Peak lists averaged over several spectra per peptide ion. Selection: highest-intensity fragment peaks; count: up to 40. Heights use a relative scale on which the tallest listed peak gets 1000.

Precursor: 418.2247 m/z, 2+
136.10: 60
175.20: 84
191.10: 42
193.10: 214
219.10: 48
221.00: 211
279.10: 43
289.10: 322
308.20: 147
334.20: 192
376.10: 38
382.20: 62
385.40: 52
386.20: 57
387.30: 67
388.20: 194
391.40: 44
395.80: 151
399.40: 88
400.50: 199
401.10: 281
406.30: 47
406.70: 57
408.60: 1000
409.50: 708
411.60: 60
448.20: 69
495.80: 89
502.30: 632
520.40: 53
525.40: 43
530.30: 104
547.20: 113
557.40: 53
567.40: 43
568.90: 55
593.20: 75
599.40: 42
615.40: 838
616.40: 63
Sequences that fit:
#1 GYLNVNR	high, 99%
Mods: none
Chemical formula: C36H58N12O11
Protein: rRNA processing protein rcl1 (rcl1, Q09870)
Taxon: Schizosaccharomyces pombe
Peak labels: 175.20 is y1 | 289.10 is y2 | 388.20 is y3 | 502.30 is y4 | 615.40 is y5 | 308.20 is y5^2 | 221.00 is b2 | 334.20 is b3 | 448.20 is b4 | 547.20 is b5 | 530.30 is b5-NH3 | 193.10 is a2 | 136.10 is imm(Y) | 616.40 is y5+i

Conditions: Organism: Schizosaccharomyces pombe. These are CID spectra. Low-resolution MS/MS; allow 0.5 m/z on fragment masses.